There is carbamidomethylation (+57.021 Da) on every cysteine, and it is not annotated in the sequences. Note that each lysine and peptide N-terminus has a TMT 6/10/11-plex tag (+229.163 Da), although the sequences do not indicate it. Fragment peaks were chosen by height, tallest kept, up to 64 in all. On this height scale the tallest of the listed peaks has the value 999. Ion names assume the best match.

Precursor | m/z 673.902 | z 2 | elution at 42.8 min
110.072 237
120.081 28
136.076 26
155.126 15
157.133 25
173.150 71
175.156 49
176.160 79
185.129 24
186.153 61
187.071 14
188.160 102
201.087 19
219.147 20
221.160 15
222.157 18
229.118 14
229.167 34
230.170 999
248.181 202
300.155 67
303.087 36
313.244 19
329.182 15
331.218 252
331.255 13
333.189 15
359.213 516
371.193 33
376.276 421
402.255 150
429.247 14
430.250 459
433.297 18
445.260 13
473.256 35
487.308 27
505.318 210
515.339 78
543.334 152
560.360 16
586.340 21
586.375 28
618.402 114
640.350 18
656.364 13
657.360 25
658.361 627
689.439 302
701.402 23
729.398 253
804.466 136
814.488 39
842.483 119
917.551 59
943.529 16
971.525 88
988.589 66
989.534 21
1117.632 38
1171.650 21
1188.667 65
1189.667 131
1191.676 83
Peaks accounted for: intact tag = 230.17; b4 = 658.36; b1 = 359.21; b2 = 430.25; y1 = 376.28; y4 = 689.44; b5 = 729.40; a1 = 331.22; y2 = 505.32; b3 = 543.33; a2 = 402.26; y5 = 804.47; b6 = 842.48; y3 = 618.40; b7 = 971.53; a3 = 515.34; int. AID = 300.16; y7 = 988.59; y6 = 917.55; a6 = 814.49; int. AIDA = 371.19; y2-H2O = 487.31; int. AI-CO = 157.13; int. AI = 185.13; a5 = 701.40; b4-H2O = 640.35; a7 = 943.53; int. ID = 229.12; int. DA = 187.07
Candidates, best first:
1. EAIDALEK (confidence 0.99)
Modifications: only the fixed ones
Chemical formula: C54[13C]8H105N11[15N]2O19
Share of listed intensity explained: 77%
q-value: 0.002
Protein: Vacuolar-sorting protein SNF7, putative (PF3D7_1243500, A0A144A0N0)
Protein positions: 34-41
Taxon: Plasmodium falciparum
Measured neutral mass: 1345.789 Da
Order taken from the database: none

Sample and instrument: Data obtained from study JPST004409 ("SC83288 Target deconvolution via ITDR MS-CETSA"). The sample originates from Plasmodium falciparum. Recorded for this sample: run type: fraction series; material: live cells; treatment: SC83288 dose series and vehicle (DMSO); thermal challenge temperature: 37 °C; TMT channels: 10-point SC83288 concentration range and DMSO; fraction: 8. Enzyme: trypsin. Spectra were acquired by HCD fragmentation; the instrument was Q Exactive.